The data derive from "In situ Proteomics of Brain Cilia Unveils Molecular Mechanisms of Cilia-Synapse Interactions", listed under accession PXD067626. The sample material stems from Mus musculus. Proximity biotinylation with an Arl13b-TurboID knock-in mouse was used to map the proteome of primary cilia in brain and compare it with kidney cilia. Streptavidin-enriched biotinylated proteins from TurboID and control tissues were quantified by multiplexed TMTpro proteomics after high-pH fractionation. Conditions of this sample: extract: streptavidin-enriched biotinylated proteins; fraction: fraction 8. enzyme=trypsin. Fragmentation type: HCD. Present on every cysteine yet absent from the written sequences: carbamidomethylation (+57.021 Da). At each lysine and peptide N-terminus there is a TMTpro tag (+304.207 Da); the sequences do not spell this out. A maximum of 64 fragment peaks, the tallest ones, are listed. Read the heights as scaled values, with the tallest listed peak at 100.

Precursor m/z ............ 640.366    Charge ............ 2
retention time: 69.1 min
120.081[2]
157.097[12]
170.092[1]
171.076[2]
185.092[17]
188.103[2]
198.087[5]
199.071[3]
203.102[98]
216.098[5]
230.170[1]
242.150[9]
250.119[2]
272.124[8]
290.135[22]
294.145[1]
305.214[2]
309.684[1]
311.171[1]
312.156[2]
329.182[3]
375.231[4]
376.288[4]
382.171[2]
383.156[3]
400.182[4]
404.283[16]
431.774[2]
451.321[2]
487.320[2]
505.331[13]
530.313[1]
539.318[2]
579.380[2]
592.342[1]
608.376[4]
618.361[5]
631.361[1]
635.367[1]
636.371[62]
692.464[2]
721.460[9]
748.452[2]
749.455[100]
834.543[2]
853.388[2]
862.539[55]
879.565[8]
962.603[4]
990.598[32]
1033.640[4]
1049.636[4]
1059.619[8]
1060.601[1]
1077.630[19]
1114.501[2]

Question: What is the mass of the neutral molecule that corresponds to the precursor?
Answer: Take the m/z, subtract 1.00728, multiply what remains by 2, and you get 1278.717 Da.

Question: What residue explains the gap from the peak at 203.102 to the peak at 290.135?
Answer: The gap is 87.033, which matches serine (S), residue mass 87.032.

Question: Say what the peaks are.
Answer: y2-H2O 185.092, int QS-CO 188.103, int QS-H2O 198.087, y2 203.102, int QS 216.098, int LQ 242.150, y3-H2O 272.124, y3 290.135, tag ion 305.214, int LQS-H2O 311.171, int LQS 329.182, a1 376.288, y4-H2O 400.182, b1 404.283, b2-H2O 487.320, b2 505.331, a3 608.376, b3-H2O 618.361, precursor-H2O++ 631.361, b3 636.371, a4 721.460, b4 749.455, a5 834.543, b5 862.539, a6 962.603, b6 990.598, a7 1049.636, b7-H2O 1059.619, b7-NH3 1060.601, b7 1077.630

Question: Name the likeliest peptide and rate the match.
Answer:
1. VTMILQSPS 99%

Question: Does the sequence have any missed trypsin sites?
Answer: Missed cleavages: none.

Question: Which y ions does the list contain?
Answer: y2 and y3.

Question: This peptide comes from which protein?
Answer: Beta-adducin (Add2, Q9QYB8), residues 54 to 62.

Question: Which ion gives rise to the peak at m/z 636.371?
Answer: The ion at m/z 636.371 is b3, corresponding to the first 3 residues (VTM), charge 1+.